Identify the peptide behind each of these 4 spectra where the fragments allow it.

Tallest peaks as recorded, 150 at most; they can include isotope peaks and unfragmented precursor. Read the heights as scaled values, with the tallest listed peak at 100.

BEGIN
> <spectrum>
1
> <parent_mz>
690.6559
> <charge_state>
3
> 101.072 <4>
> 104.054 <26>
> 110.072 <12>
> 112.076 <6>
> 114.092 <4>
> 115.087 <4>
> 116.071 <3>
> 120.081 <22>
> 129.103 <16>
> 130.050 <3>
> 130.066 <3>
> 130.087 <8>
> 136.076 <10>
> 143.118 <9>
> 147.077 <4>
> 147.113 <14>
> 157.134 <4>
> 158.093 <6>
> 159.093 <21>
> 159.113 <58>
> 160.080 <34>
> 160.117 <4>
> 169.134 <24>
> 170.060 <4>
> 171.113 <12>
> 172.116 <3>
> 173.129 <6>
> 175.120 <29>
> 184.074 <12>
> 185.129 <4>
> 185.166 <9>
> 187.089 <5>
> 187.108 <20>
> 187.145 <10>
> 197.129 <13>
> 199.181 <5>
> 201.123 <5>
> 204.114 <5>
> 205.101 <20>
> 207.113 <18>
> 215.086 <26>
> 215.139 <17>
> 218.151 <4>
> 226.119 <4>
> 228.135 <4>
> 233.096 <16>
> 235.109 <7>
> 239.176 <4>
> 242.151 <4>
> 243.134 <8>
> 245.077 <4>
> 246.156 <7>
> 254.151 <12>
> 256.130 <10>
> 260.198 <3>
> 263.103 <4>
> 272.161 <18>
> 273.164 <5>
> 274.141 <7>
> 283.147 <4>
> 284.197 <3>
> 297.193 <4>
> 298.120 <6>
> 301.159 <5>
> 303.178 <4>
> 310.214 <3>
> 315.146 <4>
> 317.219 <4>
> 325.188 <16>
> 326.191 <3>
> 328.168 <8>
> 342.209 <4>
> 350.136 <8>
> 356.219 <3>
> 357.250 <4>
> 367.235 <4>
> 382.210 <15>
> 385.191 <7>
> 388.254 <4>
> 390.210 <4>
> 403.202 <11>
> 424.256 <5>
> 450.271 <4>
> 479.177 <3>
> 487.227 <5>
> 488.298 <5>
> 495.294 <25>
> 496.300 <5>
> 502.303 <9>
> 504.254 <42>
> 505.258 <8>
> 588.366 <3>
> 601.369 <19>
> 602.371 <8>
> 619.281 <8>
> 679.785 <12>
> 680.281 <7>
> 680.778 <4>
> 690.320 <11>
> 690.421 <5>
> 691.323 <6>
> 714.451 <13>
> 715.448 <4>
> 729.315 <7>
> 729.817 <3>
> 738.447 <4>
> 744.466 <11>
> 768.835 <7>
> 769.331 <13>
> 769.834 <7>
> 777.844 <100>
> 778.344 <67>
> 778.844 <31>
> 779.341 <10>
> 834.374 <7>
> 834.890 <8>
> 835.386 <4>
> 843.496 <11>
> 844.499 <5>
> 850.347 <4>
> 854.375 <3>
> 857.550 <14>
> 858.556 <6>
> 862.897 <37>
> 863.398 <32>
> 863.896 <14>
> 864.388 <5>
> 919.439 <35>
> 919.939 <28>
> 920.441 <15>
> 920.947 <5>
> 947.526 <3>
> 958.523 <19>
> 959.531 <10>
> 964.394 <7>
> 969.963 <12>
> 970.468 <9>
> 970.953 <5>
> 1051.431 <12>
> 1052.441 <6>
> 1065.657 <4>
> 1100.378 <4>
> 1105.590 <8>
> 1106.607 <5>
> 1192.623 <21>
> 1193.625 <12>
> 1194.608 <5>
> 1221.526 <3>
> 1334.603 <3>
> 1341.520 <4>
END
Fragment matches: -
Suggested sequence: no confident match
Precursor neutral mass: 2068.946 Da

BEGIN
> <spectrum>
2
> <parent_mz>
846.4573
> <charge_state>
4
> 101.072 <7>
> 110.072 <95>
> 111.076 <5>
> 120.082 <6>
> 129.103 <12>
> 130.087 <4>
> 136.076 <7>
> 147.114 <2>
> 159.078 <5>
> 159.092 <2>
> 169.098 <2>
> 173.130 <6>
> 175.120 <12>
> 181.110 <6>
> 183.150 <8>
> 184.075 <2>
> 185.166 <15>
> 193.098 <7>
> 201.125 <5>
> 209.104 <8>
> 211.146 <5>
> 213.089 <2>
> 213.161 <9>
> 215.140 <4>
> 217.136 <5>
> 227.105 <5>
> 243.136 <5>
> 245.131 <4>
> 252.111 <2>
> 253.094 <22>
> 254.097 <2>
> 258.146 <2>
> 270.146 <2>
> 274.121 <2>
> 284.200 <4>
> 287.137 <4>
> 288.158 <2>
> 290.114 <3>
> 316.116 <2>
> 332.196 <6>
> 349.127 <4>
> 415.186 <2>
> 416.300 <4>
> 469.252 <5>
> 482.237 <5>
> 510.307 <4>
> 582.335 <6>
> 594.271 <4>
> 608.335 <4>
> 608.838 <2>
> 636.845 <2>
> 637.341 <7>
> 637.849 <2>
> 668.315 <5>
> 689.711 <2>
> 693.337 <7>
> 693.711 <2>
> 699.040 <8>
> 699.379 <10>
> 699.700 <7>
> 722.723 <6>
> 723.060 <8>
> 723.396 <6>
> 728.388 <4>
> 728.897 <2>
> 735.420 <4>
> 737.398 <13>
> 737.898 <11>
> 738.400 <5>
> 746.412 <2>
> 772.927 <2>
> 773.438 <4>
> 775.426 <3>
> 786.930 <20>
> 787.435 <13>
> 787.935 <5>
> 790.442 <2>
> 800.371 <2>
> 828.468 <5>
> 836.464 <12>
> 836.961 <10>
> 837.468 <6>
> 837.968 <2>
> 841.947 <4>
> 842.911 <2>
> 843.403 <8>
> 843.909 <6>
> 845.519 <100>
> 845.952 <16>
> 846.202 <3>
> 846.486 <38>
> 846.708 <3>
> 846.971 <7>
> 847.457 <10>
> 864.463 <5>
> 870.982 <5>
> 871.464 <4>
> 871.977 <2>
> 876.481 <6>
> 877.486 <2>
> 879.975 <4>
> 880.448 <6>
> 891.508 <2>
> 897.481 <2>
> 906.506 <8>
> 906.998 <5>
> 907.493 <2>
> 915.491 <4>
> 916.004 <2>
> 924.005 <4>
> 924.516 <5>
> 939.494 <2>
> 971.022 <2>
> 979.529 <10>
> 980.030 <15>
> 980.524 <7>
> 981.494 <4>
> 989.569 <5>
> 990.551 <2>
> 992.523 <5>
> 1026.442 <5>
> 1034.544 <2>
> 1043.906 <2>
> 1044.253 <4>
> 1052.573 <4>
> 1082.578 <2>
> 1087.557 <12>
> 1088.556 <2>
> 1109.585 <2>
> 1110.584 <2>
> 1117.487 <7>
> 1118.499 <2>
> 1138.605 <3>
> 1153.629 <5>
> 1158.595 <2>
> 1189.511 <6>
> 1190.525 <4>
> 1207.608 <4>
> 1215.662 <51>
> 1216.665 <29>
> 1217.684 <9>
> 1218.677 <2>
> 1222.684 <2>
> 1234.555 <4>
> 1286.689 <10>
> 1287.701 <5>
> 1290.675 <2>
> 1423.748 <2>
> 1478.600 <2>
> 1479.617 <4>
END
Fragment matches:
147.11 → y1 +K
416.30 → y3 +LR
775.43 → y6 +TEE
876.48 → y7 +T
989.57 → y8 +I
1215.66 → y10 +PE
608.34 → y10²⁺
1286.69 → y11 +A
1423.75 → y12 +H
864.46 → y23³⁺
253.09 → b2 +HD
184.08 → b3²⁺ +N
594.27 → b6 +GAV
693.34 → b7 +V
637.34 → b12²⁺
737.40 → b14²⁺ +TV
786.93 → b15²⁺ +V
836.46 → b16²⁺ +V
879.98 → b17²⁺ +S
915.49 → b18²⁺ +A
979.53 → b19²⁺ +Q
699.04 → b20³⁺ +H
722.72 → b21³⁺ +A
129.10 → y1-H2O
130.09 → y1-NH3
349.13 → b3-H2O
728.39 → b14-H2O²⁺
870.98 → b17-H2O²⁺
871.46 → b17-NH3²⁺
906.51 → b18-H2O²⁺
971.02 → b19-NH3²⁺
845.95 → p⁴⁺
159.08 → int. SA
169.10 → int. AP
173.13 → int. TV-CO
181.11 → int. HA-CO
183.15 → int. PL-CO
201.13 → int. TV
209.10 → int. HA
211.15 → int. PL
215.14 → int. IT
227.11 → int. PE
243.14 → int. EI
258.15 → int. VSA
287.14 → int. SAQ
101.07 → imm Q
110.07 → imm H
111.08 → imm H iso1
254.10 → b2 iso1
608.84 → y10²⁺ iso1
699.38 → b20³⁺ iso1
723.06 → b21³⁺ iso1
723.40 → b21³⁺ iso2
737.90 → b14²⁺ iso1
738.40 → b14²⁺ iso2
787.44 → b15²⁺ iso1
787.94 → b15²⁺ iso2
836.96 → b16²⁺ iso1
837.47 → b16²⁺ iso2
837.97 → b16²⁺ iso3
846.20 → p⁴⁺ iso1
877.49 → y7 iso1
980.03 → b19²⁺ iso1
980.52 → b19²⁺ iso2
1216.67 → y10 iso1
1287.70 → y11 iso1
Suggested sequence: HDNGAVVPLRVDTVVVSAQHAPEITTEELRK at M+2
ID confidence: high
Other contenders: none found
PTMs: none; Cleavages seen: 19 of 30; Precursor neutral mass: 3381.800 Da (M+2 peak)

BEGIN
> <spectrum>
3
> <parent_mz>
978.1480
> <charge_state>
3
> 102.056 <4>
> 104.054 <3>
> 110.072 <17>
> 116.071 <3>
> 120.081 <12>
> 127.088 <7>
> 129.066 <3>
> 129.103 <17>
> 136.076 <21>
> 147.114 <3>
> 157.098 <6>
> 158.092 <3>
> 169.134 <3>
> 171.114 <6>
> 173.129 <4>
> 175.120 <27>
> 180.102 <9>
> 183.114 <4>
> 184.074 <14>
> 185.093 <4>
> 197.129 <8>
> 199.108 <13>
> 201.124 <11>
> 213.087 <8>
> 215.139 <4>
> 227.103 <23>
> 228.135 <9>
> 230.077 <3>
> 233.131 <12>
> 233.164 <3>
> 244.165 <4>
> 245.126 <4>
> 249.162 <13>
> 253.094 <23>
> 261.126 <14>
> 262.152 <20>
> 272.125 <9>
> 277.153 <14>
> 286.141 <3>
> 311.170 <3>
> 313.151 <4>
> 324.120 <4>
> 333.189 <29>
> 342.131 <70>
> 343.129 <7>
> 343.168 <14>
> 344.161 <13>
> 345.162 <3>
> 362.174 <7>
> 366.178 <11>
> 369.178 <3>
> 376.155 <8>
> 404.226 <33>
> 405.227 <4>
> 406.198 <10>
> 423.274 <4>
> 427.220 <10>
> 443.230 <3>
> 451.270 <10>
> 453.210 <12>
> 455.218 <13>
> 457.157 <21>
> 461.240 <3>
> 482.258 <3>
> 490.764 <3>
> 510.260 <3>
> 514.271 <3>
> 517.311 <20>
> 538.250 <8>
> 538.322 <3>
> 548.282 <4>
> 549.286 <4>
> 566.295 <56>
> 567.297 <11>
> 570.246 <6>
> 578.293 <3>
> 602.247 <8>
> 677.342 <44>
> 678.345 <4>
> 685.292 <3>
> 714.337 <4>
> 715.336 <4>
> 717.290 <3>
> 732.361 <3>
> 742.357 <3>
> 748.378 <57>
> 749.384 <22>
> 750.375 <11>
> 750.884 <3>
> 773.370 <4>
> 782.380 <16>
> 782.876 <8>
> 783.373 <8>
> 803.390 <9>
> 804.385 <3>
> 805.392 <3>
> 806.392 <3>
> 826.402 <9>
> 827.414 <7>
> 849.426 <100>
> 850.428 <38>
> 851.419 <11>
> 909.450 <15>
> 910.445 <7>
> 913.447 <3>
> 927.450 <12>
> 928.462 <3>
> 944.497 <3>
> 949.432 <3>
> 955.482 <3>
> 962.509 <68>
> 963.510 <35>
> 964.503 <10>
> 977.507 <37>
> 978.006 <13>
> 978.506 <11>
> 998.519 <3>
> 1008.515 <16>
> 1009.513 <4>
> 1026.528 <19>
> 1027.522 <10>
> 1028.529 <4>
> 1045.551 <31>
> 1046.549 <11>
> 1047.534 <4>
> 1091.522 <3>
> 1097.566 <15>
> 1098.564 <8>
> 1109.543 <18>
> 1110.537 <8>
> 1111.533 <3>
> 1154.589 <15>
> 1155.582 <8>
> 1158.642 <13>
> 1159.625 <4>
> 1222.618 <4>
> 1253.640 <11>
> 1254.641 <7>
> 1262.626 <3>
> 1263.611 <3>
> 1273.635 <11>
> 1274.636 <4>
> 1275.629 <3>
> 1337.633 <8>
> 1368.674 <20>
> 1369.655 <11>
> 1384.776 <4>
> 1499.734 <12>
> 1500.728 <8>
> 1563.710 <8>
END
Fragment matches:
175.12 → y1 +R
262.15 → y2 +S
333.19 → y3 +A
404.23 → y4 +A
517.31 → y5 +L
677.34 → y6 +C[Carbamidomethyl]
748.38 → y7 +A
849.43 → y8 +T
962.51 → y9 +L
1109.54 → y10 +M[Oxidation]
1222.62 → y11 +L
782.38 → y14²⁺ +PED
201.12 → b2 +LS
451.27 → b4 +LH
566.30 → b5 +D
826.40 → b7 +PY
927.45 → b8 +T
1026.53 → b9 +V
1097.57 → b10 +A
549.29 → b10²⁺
1154.59 → b11 +G
1368.67 → b13 +VD
158.09 → y1-NH3
245.13 → y2-NH3
366.18 → y7-NH3²⁺
944.50 → y9-H2O
1045.55 → y10-CH4SO
773.37 → y14-H2O²⁺
183.11 → b2-H2O
548.28 → b5-H2O
909.45 → b8-H2O
1008.52 → b9-H2O
173.13 → a2
423.27 → a4
129.07 → int. AG
129.10 → int. GV-CO
157.10 → int. GV
171.11 → int. VA
185.09 → int. DP-CO
197.13 → int. LT-H2O
199.11 → int. PE-CO
213.09 → int. DP
215.14 → int. LT
227.10 → int. PE
228.14 → int. VAG
233.13 → int. PY-CO
253.09 → int. HD
261.13 → int. PY
272.13 → int. GVD
324.12 → int. DPE-H2O
342.13 → int. DPE
344.16 → int. PYT-H2O
345.16 → int. AC[Carbamidomethyl]L
362.17 → int. PYT
369.18 → int. GVDP
376.16 → int. DLM[Oxidation]
453.21 → int. SLHD
455.22 → int. PEDL
457.16 → int. DPED
461.24 → int. PYTV
602.25 → int. PEDLM[Oxidation]
715.34 → int. PEDLM[Oxidation]L
102.06 → imm E
104.05 → imm M
110.07 → imm H
136.08 → imm Y
405.23 → y4 iso1
567.30 → b5 iso1
678.35 → y6 iso1
749.38 → y7 iso1
782.88 → y14²⁺ iso1
783.37 → y14²⁺ iso2
850.43 → y8 iso1
963.51 → y9 iso1
1009.51 → b9-H2O iso1
1046.55 → y10-CH4SO iso1
1098.56 → b10 iso1
1110.54 → y10 iso1
1111.53 → y10 iso2
Suggested sequence: LSLHDPYTVAGVDPEDLM[Oxidation]LTAC[Carbamidomethyl]LAASR at M+1
ID confidence: high
Other contenders: none found
PTMs: oxidation on M18 and carbamidomethylation on C22; Cleavages seen: 20 of 26; Precursor neutral mass: 2931.422 Da (M+1 peak)

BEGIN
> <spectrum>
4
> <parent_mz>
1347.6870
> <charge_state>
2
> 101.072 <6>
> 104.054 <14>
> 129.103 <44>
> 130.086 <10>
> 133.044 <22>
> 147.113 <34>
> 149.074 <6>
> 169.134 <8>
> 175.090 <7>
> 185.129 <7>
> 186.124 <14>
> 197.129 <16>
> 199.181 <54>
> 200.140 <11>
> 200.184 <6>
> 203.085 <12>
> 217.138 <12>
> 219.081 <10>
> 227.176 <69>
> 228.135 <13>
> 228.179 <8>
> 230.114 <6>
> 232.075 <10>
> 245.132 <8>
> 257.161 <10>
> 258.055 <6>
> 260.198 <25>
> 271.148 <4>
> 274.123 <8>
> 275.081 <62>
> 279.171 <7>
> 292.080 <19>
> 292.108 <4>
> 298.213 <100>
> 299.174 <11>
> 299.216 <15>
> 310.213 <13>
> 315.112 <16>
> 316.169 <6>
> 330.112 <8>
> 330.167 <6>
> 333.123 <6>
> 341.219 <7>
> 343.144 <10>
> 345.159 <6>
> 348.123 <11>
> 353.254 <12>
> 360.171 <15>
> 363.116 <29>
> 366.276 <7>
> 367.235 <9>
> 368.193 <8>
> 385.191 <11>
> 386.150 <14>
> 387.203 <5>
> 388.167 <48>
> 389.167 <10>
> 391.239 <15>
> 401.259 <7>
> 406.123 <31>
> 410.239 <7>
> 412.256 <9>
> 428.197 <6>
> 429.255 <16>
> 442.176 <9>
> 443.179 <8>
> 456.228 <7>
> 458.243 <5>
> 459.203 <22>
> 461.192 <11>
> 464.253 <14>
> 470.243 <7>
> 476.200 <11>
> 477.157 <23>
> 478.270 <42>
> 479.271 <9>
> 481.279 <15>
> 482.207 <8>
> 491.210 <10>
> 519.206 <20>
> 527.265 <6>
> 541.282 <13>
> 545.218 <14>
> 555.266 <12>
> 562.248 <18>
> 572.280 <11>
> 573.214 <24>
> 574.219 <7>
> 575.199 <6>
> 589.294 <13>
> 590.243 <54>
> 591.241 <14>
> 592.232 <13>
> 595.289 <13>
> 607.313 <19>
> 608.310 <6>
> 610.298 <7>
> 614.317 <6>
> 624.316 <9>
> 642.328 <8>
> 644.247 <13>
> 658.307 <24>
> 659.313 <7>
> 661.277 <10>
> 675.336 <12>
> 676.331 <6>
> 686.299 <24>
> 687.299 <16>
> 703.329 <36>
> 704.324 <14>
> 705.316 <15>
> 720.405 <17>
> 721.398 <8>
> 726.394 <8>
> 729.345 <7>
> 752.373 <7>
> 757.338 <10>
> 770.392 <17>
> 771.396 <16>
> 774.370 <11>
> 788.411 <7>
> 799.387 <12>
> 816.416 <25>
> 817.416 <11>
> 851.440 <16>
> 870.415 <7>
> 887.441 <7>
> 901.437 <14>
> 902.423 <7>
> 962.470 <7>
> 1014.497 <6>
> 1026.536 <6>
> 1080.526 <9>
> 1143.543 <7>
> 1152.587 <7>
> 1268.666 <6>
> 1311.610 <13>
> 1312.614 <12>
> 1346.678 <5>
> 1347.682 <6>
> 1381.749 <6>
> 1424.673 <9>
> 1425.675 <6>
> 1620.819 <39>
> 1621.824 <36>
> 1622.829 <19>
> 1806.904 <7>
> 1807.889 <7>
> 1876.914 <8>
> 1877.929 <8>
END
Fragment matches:
147.11 → y1 +K
260.20 → y2 +I
391.24 → y3 +M
478.27 → y4 +S
607.31 → y5 +E
720.41 → y6 +L
851.44 → y7 +M
1311.61 → y11
1620.82 → y14 +PVI
227.18 → b2 +II
298.21 → b3 +A
429.26 → b4 +M
703.33 → b6 +C[Carbamidomethyl]N
816.42 → b7 +I
887.44 → b8 +A
129.10 → y1-H2O
130.09 → y1-NH3
962.47 → y8-NH3
686.30 → b6-NH3
799.39 → b7-NH3
870.42 → b8-NH3
1152.59 → b11-NH3
199.18 → a2
401.26 → a4
675.34 → a6
257.16 → int. AGK
299.17 → int. NIA
310.21 → int. PVI
315.11 → int. C[Carbamidomethyl]AT-H2O
316.17 → int. IAM
330.11 → int. ESM-H2O
330.17 → int. LES
333.12 → int. C[Carbamidomethyl]AT
345.16 → int. IC[Carbamidomethyl]A
348.12 → int. ESM
363.12 → int. AMC[Carbamidomethyl]
388.17 → int. C[Carbamidomethyl]NI
406.12 → int. MC[Carbamidomethyl]N
459.20 → int. C[Carbamidomethyl]NIA
470.24 → int. PVIC[Carbamidomethyl]
476.20 → int. IAMC[Carbamidomethyl]
477.16 → int. AMC[Carbamidomethyl]N
519.21 → int. MC[Carbamidomethyl]NI
541.28 → int. PVIC[Carbamidomethyl]A
642.33 → int. PVIC[Carbamidomethyl]AT
101.07 → imm Q
104.05 → imm M
133.04 → imm C(cam)
200.18 → a2 iso1
228.18 → b2 iso1
299.22 → b3 iso1
389.17 → int. C[Carbamidomethyl]NI iso1
479.27 → y4 iso1
687.30 → b6-NH3 iso1
817.42 → b7 iso1
1312.61 → y11 iso1
1621.82 → y14 iso1
1622.83 → y14 iso2
Suggested sequence: IIAMC[Carbamidomethyl]NIAGKPVIC[Carbamidomethyl]ATQMLESMIK at M+2
ID confidence: high
Other contenders: none found
PTMs: carbamidomethylation on C5 and carbamidomethylation on C14; Cleavages seen: 15 of 23; Precursor neutral mass: 2693.359 Da (M+2 peak)

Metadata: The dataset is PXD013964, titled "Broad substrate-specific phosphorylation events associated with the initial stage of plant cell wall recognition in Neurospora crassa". Species: Neurospora crassa. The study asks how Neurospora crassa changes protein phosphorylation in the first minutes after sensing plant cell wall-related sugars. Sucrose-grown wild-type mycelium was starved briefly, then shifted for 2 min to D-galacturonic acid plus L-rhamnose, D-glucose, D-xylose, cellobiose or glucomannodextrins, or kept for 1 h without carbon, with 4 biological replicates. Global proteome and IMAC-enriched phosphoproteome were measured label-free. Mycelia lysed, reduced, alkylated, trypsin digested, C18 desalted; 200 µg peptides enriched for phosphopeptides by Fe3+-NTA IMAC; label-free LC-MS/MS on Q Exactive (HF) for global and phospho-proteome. Sample conditions: strain: FGSC 2489; genotype: wild type; medium: Vogel's salts, pre-grown on 2% sucrose; treatment: D-xylose; dose: 2 mM; time: 2 minute. Protease: trypsin.